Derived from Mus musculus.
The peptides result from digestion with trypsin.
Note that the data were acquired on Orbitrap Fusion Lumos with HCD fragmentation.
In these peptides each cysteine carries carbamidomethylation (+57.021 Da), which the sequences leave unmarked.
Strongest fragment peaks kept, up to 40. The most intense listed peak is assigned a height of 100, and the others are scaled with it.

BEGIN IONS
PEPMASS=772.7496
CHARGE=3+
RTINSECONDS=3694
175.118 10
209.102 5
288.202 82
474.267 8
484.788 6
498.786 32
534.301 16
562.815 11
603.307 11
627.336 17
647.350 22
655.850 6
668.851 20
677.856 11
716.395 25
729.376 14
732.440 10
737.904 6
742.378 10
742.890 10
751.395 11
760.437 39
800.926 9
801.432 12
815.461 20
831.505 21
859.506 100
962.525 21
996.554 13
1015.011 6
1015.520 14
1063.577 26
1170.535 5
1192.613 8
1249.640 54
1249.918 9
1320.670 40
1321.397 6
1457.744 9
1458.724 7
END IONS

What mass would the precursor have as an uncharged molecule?
M = (m/z − 1.00728) × 3 = 2315.227 Da.

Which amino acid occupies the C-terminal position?
Arginine, i.e. R.

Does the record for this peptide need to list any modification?
The answer is no.

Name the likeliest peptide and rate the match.
YRDVIIVHAGETFVLEADIR [99%]

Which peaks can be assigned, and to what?
| m/z | ion |
|---|---|
| 175.118 | y1 |
| 209.102 | HA internal |
| 288.202 | y2 |
| 474.267 | y4 |
| 498.786 | b8^2 |
| 534.301 | b9^2 |
| 562.815 | b10^2 |
| 603.307 | y5 |
| 627.336 | b11^2 |
| 647.350 | b5 |
| 668.851 | b12-H2O^2 |
| 677.856 | b12^2 |
| 716.395 | y6 |
| 729.376 | y13^2 |
| 732.440 | a6 |
| 742.378 | b13-H2O^2 |
| 742.890 | b13-NH3^2 |
| 751.395 | b13^2 |
| 760.437 | b6 |
| 800.926 | b14^2 |
| 801.432 | b14^2 13C |
| 815.461 | y7 |
| 831.505 | a7 |
| 859.506 | b7 |
| 962.525 | y8 |
| 996.554 | b8 |
| 1015.011 | b18^2 |
| 1015.520 | b18^2 13C |
| 1063.577 | y9 |
| 1192.613 | y10 |
| 1249.640 | y11 |
| 1320.670 | y12 |
| 1457.744 | y13 |

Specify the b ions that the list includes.
b5, b6, b7, b8, b9, b10, b11, b12, b13, b14 and b18.